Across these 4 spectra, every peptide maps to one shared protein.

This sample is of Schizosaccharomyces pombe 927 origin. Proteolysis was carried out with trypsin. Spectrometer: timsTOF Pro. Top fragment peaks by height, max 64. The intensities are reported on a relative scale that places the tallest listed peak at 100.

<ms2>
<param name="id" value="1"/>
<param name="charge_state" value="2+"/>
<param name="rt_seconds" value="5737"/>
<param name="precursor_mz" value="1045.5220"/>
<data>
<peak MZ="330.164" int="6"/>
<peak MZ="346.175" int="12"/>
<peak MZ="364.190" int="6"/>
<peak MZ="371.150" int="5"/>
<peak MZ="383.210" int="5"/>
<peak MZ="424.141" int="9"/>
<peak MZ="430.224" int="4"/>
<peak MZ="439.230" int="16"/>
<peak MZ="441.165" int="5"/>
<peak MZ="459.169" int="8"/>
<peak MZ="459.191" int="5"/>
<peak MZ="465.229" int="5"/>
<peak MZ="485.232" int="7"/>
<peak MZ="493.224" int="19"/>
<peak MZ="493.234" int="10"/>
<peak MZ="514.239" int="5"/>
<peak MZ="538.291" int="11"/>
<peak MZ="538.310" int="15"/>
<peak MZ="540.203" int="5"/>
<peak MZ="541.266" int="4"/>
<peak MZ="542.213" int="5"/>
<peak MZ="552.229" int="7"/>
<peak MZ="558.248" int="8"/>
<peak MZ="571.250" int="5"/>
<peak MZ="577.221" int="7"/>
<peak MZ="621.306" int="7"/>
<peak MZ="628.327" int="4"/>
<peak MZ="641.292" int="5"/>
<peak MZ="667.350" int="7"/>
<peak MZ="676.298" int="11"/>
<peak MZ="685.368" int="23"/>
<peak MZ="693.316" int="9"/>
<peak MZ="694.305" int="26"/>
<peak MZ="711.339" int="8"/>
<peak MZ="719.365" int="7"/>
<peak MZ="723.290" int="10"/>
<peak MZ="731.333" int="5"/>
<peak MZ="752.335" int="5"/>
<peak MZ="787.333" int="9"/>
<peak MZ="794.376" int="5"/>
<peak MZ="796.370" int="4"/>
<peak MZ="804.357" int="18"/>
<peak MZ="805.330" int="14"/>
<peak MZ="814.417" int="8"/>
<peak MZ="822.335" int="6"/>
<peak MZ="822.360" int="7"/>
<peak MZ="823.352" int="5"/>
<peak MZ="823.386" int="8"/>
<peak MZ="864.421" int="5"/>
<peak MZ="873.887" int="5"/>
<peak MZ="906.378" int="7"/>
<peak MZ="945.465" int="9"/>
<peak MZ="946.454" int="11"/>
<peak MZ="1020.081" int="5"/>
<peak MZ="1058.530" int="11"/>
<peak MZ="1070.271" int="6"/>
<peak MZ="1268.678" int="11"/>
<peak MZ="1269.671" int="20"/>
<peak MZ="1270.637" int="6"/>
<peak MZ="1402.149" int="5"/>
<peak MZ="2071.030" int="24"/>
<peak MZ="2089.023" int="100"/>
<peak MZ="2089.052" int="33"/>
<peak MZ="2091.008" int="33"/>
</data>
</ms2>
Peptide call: YTVENSQPLLMEFVTYR
Assignment confidence: very strong
Peak assignments: 439.23: y(3) | 538.29: y(4) | 685.37: y(5) | 814.42: y(6) | 945.47: y(7) | 1058.53: y(8) | 1268.68: y(10) | 364.19: b(3) | 493.23: b(4) | 694.31: b(6) | 822.36: b(7) | 667.35: y(5)-H2O | 346.18: b(3)-H2O | 676.30: b(6)-H2O | 804.36: b(7)-H2O | 805.33: b(7)-NH3 | 330.16: int TVE

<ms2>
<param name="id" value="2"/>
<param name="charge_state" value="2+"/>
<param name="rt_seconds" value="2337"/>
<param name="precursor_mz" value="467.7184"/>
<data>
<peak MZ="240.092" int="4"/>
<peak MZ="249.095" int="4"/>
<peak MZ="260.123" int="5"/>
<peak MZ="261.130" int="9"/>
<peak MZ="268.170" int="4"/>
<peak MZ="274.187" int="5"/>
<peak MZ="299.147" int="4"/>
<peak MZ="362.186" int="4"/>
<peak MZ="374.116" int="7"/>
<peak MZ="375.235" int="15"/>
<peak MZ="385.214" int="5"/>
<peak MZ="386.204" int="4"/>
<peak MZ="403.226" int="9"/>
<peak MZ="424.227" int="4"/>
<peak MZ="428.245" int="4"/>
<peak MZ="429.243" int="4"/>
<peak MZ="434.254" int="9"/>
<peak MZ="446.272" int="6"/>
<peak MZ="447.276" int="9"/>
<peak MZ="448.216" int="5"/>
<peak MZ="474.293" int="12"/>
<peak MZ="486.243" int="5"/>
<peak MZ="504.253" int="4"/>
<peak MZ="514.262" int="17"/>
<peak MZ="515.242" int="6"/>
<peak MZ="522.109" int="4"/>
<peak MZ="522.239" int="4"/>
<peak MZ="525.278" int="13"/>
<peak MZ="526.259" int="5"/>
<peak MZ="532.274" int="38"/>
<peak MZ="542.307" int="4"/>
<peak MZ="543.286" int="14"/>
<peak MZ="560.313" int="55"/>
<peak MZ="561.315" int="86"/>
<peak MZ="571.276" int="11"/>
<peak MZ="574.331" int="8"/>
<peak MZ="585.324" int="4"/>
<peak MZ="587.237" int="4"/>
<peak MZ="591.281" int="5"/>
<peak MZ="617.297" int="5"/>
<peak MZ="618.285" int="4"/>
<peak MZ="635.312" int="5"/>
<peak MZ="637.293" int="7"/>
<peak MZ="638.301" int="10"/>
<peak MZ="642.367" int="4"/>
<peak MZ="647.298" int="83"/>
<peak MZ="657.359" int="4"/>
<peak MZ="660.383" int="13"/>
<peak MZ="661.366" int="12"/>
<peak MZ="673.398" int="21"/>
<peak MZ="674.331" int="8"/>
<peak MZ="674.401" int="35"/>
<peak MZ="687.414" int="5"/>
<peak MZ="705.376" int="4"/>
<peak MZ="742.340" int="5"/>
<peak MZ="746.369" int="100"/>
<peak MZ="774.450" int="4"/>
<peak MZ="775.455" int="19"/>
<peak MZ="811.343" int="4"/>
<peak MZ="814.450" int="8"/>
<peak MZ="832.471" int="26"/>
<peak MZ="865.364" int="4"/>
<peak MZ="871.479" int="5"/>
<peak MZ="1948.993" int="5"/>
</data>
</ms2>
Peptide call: GMVDEEVR
Assignment confidence: very strong
Peak assignments: 274.19: y(2) | 403.23: y(3) | 532.27: y(4) | 647.30: y(5) | 746.37: y(6) | 385.21: y(3)-H2O | 386.20: y(3)-NH3 | 514.26: y(4)-H2O | 515.24: y(4)-NH3 | 374.12: int DEE
Likely co-fragmented peptide: TGTINASLR (2+, m/z 466.76): 260.12: b(3) | 375.24: y(3) | 446.27: y(4) | 560.31: y(5) | 673.40: y(6) | 774.45: y(7)

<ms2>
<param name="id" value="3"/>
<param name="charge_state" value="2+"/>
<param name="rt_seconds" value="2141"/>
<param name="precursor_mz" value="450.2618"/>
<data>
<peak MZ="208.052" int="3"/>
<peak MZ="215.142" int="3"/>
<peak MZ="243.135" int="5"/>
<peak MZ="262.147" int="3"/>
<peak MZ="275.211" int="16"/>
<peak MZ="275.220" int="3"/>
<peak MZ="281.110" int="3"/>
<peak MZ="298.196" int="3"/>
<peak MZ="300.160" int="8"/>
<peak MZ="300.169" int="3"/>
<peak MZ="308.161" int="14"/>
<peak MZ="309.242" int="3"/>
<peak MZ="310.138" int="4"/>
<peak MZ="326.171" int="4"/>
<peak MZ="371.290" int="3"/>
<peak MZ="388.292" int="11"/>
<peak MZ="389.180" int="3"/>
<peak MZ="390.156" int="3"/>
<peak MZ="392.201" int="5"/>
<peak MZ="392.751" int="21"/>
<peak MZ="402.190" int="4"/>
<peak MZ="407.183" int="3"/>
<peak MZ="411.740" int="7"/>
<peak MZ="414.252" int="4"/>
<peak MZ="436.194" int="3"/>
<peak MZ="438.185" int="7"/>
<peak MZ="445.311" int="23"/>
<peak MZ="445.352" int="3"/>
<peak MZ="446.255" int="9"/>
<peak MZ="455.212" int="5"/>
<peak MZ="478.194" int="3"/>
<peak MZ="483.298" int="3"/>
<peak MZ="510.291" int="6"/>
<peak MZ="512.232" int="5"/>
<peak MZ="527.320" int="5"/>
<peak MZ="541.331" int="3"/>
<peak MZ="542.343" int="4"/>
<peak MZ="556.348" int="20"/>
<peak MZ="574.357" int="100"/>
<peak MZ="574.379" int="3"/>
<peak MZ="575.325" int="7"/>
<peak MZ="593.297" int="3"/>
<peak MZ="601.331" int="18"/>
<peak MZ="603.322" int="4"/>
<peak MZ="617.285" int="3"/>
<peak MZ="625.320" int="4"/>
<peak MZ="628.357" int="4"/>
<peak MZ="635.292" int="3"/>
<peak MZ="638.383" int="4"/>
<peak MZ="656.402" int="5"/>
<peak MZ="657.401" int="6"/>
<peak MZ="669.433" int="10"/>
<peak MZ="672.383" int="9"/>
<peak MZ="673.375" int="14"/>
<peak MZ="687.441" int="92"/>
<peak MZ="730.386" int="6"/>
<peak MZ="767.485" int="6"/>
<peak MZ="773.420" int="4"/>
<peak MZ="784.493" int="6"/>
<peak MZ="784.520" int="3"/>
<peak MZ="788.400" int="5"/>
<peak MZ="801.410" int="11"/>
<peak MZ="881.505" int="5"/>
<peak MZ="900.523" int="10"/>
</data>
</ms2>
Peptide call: DPIEGLKK
Assignment confidence: very strong
Peak assignments: 275.21: y(2) | 388.29: y(3) | 445.31: y(4) | 574.36: y(5) | 687.44: y(6) | 784.49: y(7) | 392.75: y(7)++ | 326.17: b(3) | 455.21: b(4) | 512.23: b(5) | 625.32: b(6) | 556.35: y(5)-H2O | 669.43: y(6)-H2O | 308.16: b(3)-H2O | 243.14: int IE | 510.29: int PIEGL | 638.38: int PIEGLK

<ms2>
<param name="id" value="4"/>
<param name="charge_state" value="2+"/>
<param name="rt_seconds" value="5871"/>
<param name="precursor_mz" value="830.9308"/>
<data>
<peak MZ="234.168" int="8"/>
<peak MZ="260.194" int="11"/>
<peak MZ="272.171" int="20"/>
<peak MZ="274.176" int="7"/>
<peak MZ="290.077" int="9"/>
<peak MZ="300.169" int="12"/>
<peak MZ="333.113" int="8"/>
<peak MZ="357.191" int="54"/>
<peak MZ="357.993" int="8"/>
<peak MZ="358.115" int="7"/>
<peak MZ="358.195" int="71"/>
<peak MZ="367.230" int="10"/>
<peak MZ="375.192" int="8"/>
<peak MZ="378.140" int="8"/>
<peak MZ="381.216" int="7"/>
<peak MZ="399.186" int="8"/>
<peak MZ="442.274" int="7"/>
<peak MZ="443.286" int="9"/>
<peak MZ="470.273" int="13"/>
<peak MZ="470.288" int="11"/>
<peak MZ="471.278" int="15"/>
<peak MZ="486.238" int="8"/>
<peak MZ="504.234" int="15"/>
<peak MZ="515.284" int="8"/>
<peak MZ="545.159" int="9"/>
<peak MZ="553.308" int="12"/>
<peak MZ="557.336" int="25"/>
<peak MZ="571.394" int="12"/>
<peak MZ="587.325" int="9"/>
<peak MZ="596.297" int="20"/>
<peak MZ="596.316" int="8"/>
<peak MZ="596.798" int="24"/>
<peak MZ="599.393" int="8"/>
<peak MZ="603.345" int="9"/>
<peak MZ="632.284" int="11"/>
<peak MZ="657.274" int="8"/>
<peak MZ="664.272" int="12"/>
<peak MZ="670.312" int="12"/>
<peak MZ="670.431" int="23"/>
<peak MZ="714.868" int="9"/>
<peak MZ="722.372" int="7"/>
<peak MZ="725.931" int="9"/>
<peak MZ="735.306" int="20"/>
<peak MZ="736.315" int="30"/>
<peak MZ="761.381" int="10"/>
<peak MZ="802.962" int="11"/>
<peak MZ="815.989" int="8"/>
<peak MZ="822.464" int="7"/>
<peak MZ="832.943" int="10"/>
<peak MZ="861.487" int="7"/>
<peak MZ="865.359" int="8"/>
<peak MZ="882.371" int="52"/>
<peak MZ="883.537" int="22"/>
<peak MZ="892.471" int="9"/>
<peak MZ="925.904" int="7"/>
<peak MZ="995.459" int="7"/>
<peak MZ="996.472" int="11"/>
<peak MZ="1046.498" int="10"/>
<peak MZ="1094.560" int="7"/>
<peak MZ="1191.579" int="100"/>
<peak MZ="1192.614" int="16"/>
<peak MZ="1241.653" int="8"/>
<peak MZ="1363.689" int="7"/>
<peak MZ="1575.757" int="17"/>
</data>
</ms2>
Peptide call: LWGLPVIFAC(cam)ENNK
Assignment confidence: very strong
Peak assignments: 375.19: y(3) | 504.23: y(4) | 664.27: y(5) | 735.31: y(6) | 882.37: y(7) | 995.46: y(8) | 1191.58: y(10) | 596.30: y(10)++ | 300.17: b(2) | 357.19: b(3) | 470.27: b(4) | 486.24: y(4)-H2O | 865.36: y(7)-NH3 | 272.17: a(2) | 367.23: int GLPV | 596.80: y(10)++ isotope

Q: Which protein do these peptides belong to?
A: Pyruvate dehydrogenase E1 component subunit alpha, mitochondrial (pda1, Q10489).

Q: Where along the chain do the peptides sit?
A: LWGLPVIFACENNK (230-243), YTVENSQPLLMEFVTYR (289-305), DPIEGLKK (332-339), GMVDEEVR (361-368).

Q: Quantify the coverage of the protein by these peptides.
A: 11%, that is 47 of 409 residues.